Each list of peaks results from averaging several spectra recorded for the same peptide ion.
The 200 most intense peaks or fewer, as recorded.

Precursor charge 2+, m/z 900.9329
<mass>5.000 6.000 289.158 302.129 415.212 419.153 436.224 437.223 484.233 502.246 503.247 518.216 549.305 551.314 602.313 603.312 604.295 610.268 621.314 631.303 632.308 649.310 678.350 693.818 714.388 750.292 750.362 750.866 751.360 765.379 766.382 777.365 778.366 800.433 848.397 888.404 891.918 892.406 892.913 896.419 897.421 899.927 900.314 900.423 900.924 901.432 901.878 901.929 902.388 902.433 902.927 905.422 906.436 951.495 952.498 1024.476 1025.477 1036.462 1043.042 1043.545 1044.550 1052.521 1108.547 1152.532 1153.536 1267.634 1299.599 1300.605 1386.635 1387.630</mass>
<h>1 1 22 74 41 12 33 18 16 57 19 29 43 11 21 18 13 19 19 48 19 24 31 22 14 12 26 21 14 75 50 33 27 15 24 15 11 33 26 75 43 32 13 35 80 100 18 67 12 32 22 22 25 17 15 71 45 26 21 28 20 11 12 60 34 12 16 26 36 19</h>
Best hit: SDVLSFQQMSELFNR
Estimated confidence: 99%
Mods: none | Cleavages seen: 11 of 14 | Order not shown by the fragments: S1-V3, N14-R15
Ions assigned: y(2) (289.158), y(3) (436.224), y(4) (549.305), y(5) (678.350), y(6) (765.379), y(7) (896.419), y(8) (1024.476), y(9) (1152.532), y(10) (1299.599), y(11) (1386.635), y(11)^2 (693.818), y(12)^2 (750.362), b(3) (302.129), b(4) (415.212), b(5) (502.246), b(6) (649.310), b(7) (777.365), b(8) (905.422), b(9) (1036.462), y(14)-18^2 (848.397), b(5)-18 (484.233), b(6)-18 (631.303), b(8)-17 (888.404), a(6) (621.314), prec-18^2 (891.918), prec-17^2 (892.406), prec^2 (900.924), y(3) 13C (437.223), b(5) 13C (503.247), b(6)-18 13C (632.308), y(12)^2 13C (750.866), y(12)^2 13C2 (751.360), y(6) 13C (766.382), b(7) 13C (778.366), prec-17^2 13C (892.913), y(7) 13C (897.421), prec^2 13C (901.432), prec^2 13C2 (901.929), prec^2 13C3 (902.433), b(8) 13C (906.436), y(8) 13C (1025.477), y(9) 13C (1153.536), y(11) 13C (1387.630)

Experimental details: The sample originates from Zea mays. Peptide fragmentation: CID.